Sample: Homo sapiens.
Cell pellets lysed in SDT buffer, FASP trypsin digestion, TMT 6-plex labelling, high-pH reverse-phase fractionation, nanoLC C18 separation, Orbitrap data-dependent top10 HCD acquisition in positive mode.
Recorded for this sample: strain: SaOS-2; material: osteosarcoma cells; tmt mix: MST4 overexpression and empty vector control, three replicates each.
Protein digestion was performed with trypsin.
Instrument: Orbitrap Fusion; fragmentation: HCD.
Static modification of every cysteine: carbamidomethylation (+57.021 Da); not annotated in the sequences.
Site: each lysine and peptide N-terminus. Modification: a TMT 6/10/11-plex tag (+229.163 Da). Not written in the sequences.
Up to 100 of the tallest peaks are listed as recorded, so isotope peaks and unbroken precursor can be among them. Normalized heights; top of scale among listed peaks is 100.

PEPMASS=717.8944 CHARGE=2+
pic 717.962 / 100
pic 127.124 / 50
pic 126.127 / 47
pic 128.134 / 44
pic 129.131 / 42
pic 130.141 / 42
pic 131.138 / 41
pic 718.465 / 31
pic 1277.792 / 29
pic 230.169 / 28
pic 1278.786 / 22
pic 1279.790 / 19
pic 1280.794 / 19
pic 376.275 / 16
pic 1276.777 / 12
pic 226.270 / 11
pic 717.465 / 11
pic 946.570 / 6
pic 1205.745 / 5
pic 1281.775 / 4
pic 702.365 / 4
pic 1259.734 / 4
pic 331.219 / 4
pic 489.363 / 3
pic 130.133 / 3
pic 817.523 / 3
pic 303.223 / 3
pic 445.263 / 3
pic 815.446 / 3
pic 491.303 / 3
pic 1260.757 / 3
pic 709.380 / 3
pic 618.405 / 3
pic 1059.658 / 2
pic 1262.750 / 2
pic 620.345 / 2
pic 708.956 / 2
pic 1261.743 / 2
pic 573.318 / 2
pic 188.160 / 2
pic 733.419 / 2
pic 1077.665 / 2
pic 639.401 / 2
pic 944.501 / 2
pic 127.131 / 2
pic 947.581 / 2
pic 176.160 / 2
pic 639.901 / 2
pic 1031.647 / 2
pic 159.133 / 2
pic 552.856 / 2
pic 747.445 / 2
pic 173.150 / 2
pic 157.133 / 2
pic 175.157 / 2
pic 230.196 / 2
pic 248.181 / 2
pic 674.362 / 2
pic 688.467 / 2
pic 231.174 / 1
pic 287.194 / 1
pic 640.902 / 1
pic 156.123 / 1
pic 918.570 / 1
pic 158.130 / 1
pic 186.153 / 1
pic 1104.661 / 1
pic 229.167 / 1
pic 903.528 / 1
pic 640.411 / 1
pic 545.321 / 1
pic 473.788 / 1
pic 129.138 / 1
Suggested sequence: TNQELEDK
How sure: secure
Also possible: n/a
Theoretical neutral mass: 1433.7768 Da
Precursor mass error: -1.8 ppm
Explained intensity: 51%
Protein match: Tight junction-associated protein 1 (TJAP1, Q5JTD0)
Position in protein: 108-115
Species: Homo sapiens
Neutral mass: 1433.774 Da
Fragment ions: 376.275 (y1), 491.303 (y2), 620.345 (y3), 733.419 (y4), 331.219 (b1), 445.263 (b2), 573.318 (b3), 702.365 (b4), 815.446 (b5), 944.501 (b6), 303.223 (a1), 545.321 (a3), 709.380 (parent-NH3 2+), 230.169 (cleaved tag), 126.127 (reporter ion), 127.124 (reporter ion), 127.131 (reporter ion), 128.134 (reporter ion), 129.131 (reporter ion), 129.138 (reporter ion), 130.133 (reporter ion), 130.141 (reporter ion), 131.138 (reporter ion), 231.174 (cleaved tag 13C)